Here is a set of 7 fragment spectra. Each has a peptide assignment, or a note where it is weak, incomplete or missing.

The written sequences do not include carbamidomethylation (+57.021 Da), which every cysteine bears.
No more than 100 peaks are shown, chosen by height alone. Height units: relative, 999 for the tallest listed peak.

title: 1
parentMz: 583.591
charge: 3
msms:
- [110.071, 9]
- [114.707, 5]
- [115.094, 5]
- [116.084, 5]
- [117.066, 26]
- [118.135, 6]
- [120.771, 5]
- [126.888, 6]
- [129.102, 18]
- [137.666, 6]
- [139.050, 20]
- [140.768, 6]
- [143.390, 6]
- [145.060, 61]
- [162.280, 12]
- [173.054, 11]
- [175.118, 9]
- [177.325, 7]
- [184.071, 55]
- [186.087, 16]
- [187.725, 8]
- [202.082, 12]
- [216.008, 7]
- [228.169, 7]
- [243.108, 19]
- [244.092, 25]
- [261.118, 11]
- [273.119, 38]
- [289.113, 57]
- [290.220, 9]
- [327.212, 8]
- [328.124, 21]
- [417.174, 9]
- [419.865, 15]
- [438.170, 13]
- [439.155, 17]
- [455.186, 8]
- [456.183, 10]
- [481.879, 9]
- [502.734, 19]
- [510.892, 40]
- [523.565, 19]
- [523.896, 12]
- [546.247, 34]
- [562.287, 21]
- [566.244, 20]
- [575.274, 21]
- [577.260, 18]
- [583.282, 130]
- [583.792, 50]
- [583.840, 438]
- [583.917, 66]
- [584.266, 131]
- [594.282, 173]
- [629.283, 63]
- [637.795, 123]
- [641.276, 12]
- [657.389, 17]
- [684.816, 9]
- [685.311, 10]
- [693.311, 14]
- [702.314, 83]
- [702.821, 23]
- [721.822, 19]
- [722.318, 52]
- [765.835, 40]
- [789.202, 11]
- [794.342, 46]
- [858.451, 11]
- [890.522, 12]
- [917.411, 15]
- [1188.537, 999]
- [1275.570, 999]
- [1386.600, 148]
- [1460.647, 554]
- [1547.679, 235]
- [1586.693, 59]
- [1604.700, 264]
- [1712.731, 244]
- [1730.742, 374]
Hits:
* GSGSGQSPSSGQ[Deamidated]HGTGFGR - fairly high, 85%
PTMs: deamidation on Q12
Elemental formula: C69H105N25O29
Calculated mass: 1747.7510 Da
Protein: Hornerin (HRNR, Q86YZ3)
Location: 430-448
Annotation: 1188.537 is y_12, 1275.570 is y_13, 1460.647 is y_15, 1604.700 is y_17, 1547.679 is y_16, 1386.600 is y_14-17, 702.314 is y_14^2, 629.283 is y_13-18^2, 145.060 is b_2, 1586.693 is y_17-18, 289.113 is b_4, 184.071 is b_3-18, 722.318 is y_15-17^2, 794.342 is y_17-17^2, 765.835 is y_16-17^2, 273.119 is int. SGQ, 546.247 is y_11^2, 117.066 is a_2, 702.821 is y_14^2 M+1, 328.124 is b_5-18, 721.822 is y_15-18^2, 502.734 is y_10^2, 186.087 is int. GQ, 693.311 is y_14-18^2, 202.082 is b_3, 261.118 is a_4, 456.183 is b_6-18, 110.071 is H immonium, 175.118 is y_1

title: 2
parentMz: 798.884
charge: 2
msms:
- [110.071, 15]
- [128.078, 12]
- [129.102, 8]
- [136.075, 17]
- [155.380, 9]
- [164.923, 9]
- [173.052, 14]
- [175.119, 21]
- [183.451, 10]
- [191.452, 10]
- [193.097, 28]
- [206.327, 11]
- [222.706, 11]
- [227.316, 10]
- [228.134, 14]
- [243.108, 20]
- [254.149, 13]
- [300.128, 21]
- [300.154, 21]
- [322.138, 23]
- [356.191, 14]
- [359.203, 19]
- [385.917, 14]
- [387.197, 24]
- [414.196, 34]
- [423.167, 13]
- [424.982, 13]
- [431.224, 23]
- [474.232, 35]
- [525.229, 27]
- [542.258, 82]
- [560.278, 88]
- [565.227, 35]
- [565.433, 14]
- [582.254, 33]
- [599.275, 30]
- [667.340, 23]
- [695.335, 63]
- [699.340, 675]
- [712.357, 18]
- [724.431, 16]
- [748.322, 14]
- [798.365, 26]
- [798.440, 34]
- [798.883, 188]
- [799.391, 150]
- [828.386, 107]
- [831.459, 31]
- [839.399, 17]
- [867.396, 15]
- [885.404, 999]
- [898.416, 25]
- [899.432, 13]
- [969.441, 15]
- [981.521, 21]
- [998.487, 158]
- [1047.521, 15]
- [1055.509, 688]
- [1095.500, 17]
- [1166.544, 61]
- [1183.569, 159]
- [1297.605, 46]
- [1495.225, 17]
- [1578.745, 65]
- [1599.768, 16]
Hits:
* ADLNQGIGEPQSPS[Formyl]R - low, 45%
* ADLNQGIGEPQS[Formyl]PSR - low, 45%
Too few site-determining ions to place the modification firmly.
Protein: EF-hand domain-containing protein D2 (Efhd2, Q9D8Y0)
Location: 63-77
Annotation, assuming the first: 885.404 is y_8, 1055.509 is y_10, 699.340 is y_6, 798.883 is prec^2, 1183.569 is y_11, 998.487 is y_9, 799.391 is prec^2 M+1, 828.386 is y_7, 542.258 is b_5, 695.335 is b_7-17, 1166.544 is y_11-17, 1297.605 is y_12, 474.232 is y_4, 414.196 is b_4, 582.254 is b_6-17, 599.275 is b_6, 525.229 is b_5-17, 898.416 is b_9, 387.197 is y_3, 300.154 is b_3, 300.128 is int. NQG, 175.119 is y_1, 243.108 is int. NQ, 712.357 is b_7, 867.396 is y_8-18, 356.191 is int. LNQ, 228.134 is int. LN

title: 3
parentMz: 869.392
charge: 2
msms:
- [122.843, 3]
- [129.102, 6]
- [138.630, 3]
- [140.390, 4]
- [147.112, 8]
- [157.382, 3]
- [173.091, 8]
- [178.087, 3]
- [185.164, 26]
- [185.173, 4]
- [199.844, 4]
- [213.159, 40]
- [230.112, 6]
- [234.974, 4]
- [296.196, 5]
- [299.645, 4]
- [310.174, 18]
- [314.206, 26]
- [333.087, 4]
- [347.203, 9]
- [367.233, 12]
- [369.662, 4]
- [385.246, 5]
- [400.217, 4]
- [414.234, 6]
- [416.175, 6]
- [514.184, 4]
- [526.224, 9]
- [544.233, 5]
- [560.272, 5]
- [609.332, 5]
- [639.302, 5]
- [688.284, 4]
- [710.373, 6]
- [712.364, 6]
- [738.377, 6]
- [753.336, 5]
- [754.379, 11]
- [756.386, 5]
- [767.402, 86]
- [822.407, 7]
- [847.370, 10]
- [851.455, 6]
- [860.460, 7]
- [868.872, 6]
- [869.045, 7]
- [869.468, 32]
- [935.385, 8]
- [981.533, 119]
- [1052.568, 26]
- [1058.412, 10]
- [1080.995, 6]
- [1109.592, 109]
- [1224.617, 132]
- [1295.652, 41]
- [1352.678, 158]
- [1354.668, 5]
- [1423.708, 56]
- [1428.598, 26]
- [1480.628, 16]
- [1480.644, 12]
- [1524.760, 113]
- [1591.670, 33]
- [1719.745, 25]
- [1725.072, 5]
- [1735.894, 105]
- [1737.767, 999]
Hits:
* SAVGFNEMEAPTTAYK plus a sodium ion in place of a proton (+21.982 Da), site not determined - low, 40%
Annotation: 1737.767 is prec, 1591.670 is b_15, 1428.598 is b_14, 310.174 is y_2, 1480.644 is y_13, 1058.412 is b_10, 147.112 is y_1, 129.102 is y_1-18

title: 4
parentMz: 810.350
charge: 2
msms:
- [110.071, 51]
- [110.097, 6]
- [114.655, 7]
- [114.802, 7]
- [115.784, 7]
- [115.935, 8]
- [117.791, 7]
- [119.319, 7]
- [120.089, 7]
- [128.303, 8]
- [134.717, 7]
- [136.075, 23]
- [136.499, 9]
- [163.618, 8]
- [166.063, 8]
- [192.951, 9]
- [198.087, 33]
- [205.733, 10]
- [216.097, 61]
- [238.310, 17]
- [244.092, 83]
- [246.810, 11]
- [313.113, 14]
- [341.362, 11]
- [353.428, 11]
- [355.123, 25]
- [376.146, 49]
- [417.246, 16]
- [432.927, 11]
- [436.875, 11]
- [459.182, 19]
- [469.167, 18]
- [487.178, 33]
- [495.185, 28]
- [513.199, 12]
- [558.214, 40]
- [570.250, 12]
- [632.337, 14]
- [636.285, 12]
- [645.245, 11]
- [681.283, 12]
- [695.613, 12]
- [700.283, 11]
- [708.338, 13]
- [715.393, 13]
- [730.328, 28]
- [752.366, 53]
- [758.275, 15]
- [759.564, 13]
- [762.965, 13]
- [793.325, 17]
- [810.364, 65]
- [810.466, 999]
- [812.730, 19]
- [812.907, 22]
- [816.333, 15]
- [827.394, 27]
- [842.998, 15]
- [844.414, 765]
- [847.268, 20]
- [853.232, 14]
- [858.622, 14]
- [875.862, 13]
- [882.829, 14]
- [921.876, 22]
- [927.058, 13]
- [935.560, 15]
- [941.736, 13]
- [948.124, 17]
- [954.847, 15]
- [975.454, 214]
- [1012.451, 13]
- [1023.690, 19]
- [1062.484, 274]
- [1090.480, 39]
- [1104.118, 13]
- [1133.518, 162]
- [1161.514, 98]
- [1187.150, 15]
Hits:
* NTDQAS[Formyl]MPDNTAAQK - low, 40%
* NT[Formyl]DQASMPDNTAAQK - very low, 10%
* [Formyl]-NTDQASMPDNTAAQK - very low, 5%
Too few site-determining ions to place the modification firmly.
Annotation, assuming the first: 844.414 is y_8, 975.454 is y_9, 1161.514 is y_11, 244.092 is int. DQ, 216.097 is b_2, 1090.480 is y_10, 198.087 is b_2-18, 730.328 is y_7-17, 827.394 is y_8-17, 459.182 is b_4, 417.246 is y_4, 758.275 is b_7-18, 632.337 is y_6, 313.113 is b_3-18, 636.285 is y_12-18^2, 570.250 is int. PDNTAA, 645.245 is b_6

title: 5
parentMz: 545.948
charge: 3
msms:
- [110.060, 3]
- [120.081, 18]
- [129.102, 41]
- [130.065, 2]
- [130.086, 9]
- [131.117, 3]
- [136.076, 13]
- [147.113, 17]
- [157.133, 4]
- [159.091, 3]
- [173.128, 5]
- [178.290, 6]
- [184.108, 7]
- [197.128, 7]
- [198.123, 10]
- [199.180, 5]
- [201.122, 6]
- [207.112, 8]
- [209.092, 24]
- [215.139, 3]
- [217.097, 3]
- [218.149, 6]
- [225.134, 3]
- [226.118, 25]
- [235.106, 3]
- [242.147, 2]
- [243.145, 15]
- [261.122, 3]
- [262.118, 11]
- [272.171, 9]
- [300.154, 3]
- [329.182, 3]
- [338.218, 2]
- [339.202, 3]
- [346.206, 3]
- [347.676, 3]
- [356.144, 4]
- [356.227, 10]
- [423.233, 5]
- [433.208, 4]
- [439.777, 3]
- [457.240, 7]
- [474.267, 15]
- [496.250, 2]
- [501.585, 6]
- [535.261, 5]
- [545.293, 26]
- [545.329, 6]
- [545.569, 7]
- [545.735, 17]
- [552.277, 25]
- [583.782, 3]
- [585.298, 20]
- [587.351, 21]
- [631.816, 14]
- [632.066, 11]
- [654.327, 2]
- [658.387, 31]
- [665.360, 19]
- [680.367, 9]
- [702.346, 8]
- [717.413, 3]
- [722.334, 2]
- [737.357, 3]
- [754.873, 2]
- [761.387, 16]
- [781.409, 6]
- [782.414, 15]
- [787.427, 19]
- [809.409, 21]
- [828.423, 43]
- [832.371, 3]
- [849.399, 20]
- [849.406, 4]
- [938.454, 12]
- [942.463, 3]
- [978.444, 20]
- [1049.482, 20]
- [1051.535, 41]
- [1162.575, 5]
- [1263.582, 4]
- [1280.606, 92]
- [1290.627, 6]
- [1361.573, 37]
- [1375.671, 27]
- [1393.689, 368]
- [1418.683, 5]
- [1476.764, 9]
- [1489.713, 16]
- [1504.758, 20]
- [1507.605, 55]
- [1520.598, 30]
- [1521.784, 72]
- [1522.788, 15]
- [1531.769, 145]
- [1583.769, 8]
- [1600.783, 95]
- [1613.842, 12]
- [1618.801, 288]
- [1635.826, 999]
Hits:
* NKLNDLEEALQQAK + a sodium ion in place of a proton (+21.982 Da) (site open) - fairly high, 90%
Protein: Keratin, type II cytoskeletal 2 epidermal (KRT2, P35908)
Location: 440-453
Annotation: 1635.826 is prec, 1393.689 is y_12, 1280.606 is y_11, 1521.784 is y_13, 129.102 is y_1-18, 1051.535 is y_9, 658.387 is y_6, 1375.671 is y_12-18, 226.118 is b_2-17, 587.351 is y_5, 1504.758 is y_13-17, 1049.482 is b_9, 585.298 is b_5, 849.399 is b_7, 978.444 is b_8, 787.427 is y_7, 147.113 is y_1, 1489.713 is b_13, 761.387 is y_13^2, 1522.788 is y_13 M+1, 474.267 is y_4, 243.145 is b_2, 938.454 is y_8, 356.227 is b_3, 680.367 is b_6-18, 130.086 is y_1-17, 457.240 is y_4-17, 1290.627 is b_11, 218.149 is y_2, 201.122 is y_2-17, 1418.683 is b_12, 1162.575 is b_10, 1263.582 is y_11-17, 346.206 is y_3, 583.782 is y_10^2, 329.182 is y_3-17, 339.202 is b_3-17, 225.134 is b_2-18, 832.371 is b_7-17, 338.218 is b_3-18

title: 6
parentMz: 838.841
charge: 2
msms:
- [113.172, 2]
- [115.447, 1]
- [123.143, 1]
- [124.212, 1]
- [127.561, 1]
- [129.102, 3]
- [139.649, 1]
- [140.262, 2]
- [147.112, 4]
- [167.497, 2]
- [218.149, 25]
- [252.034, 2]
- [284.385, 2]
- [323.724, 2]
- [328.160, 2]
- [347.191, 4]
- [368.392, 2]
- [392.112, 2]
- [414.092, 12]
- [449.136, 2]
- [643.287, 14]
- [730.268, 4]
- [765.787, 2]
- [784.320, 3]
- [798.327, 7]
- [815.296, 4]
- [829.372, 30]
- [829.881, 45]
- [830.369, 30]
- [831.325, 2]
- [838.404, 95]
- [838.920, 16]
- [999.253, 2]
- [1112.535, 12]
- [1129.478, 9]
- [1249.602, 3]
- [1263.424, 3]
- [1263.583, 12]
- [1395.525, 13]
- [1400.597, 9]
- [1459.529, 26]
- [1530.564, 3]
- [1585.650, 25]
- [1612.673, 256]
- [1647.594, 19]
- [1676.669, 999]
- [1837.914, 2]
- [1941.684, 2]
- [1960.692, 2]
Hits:
* M[Oxidation]EDGVGCLETAEEAK plus a sodium ion in place of a proton (+21.982 Da), site not determined - very low, 35%
Annotation: 1676.669 is prec, 1459.529 is b_13, 218.149 is y_2, 643.287 is y_12^2, 1129.478 is y_10, 1400.597 is y_13, 347.191 is y_3, 147.112 is y_1, 1530.564 is b_14, 129.102 is y_1-18, 449.136 is b_4, 392.112 is b_3

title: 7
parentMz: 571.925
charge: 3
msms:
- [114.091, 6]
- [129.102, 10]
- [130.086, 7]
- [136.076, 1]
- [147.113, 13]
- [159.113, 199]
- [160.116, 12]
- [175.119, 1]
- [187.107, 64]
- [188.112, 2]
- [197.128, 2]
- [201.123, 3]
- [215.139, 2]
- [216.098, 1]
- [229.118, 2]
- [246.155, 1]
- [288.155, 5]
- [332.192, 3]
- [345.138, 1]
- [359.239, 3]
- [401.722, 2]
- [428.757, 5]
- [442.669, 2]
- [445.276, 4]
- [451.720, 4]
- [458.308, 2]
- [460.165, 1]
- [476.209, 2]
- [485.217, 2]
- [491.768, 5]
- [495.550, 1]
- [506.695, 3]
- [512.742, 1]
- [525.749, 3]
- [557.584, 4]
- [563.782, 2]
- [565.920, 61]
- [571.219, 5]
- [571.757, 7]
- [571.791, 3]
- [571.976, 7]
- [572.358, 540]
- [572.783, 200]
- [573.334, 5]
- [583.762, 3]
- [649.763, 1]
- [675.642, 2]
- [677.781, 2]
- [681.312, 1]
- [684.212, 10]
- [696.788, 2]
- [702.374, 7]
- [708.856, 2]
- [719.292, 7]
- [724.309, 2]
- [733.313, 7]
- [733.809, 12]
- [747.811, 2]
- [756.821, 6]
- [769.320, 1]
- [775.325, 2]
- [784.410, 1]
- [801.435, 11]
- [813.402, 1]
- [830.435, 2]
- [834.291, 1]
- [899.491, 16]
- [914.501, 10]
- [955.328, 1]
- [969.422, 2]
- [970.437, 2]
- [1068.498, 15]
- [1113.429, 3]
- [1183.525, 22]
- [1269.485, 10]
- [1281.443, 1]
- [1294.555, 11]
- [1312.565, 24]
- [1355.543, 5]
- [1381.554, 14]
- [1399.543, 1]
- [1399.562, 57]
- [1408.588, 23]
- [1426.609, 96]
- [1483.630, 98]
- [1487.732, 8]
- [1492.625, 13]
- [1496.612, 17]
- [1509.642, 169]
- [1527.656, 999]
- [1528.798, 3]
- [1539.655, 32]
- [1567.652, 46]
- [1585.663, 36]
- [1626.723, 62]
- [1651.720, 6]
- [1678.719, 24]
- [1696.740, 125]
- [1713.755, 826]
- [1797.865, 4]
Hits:
* SVTNEDVTQEQLGGAK plus a calcium ion in place of two protons (+37.947 Da), site not determined - low, 40%
Annotation: 1527.656 is y_14, 1713.755 is prec, 159.113 is a_2, 1509.642 is y_14-18, 1426.609 is y_13, 187.107 is b_2, 1626.723 is y_15, 565.920 is prec-18^3, 1567.652 is b_15, 1539.655 is a_15, 1312.565 is y_12, 1408.588 is y_13-18, 1183.525 is y_11, 1496.612 is b_14, 147.113 is y_1, 160.116 is a_2 M+1, 1294.555 is y_12-18, 129.102 is y_1-18, 684.212 is b_6, 1269.485 is b_11, 130.086 is y_1-17, 702.374 is y_7, 288.155 is b_3, 445.276 is y_5, 201.123 is y_2-17, 332.192 is y_4, 830.435 is y_8, 476.209 is y_13^3, 188.112 is b_2 M+1, 216.098 is int. TN, 345.138 is int. TNE, 813.402 is y_8-17

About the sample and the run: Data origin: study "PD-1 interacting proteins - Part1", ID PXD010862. The analysed material came from Mus musculus. The study identifies proteins interacting with the coinhibitory receptor PD-1 in primary mouse CD4+ effector T cells by affinity purification of endogenously Twin-Strep-tagged PD-1 followed by mass spectrometry. Cells from PD-1-OST knock-in mice and from wild-type control mice were left unstimulated or treated with pervanadate for 2, 5 or 15 min, in three independent biological replicates. The peptides come from proteins digested with trypsin. The mass spectrometer used for acquisition was Orbitrap Fusion Lumos. Fragment m/z values are singly charged equivalents where a charge could be assigned, and as recorded otherwise.